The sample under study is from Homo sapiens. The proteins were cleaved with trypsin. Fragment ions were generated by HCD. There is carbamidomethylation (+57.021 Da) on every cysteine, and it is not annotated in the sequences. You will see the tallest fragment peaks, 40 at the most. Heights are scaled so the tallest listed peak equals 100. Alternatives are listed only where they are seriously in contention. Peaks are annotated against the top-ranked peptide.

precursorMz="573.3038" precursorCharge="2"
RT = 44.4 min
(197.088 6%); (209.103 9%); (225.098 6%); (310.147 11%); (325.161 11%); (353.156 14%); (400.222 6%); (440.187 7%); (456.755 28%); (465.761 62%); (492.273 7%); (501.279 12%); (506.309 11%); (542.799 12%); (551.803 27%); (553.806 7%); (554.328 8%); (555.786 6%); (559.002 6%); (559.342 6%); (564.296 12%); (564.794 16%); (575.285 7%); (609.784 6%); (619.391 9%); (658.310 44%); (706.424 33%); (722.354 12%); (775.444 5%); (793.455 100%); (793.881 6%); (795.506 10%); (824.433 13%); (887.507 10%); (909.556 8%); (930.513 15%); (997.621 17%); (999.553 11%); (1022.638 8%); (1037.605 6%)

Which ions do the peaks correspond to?
- y_4, 506.309
- y_5 +L, 619.391
- y_6 +S, 706.424
- y_7 +S, 793.455
- y_8 +H, 930.513
- y_8++, 465.761
- y_9++ +A, 501.279
- b_3 +[Carbamyl]-TAH, 353.156
- b_4 +S, 440.187
- y_7-H2O, 775.444
- y_8-H2O++, 456.755
- y_9-H2O++, 492.273
- a_3, 325.161
- precursor-H2O++, 564.296
- precursor-NH3++, 564.794
- internal AH, 209.103
- internal HS, 225.098

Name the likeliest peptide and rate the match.
[Carbamyl]-TAHSSLALFR (0.99)

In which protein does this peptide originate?
SPRY domain-containing protein 4 (SPRYD4, Q8WW59), residues 38 to 47.

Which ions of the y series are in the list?
y4, y5, y6, y7, y8 and y9.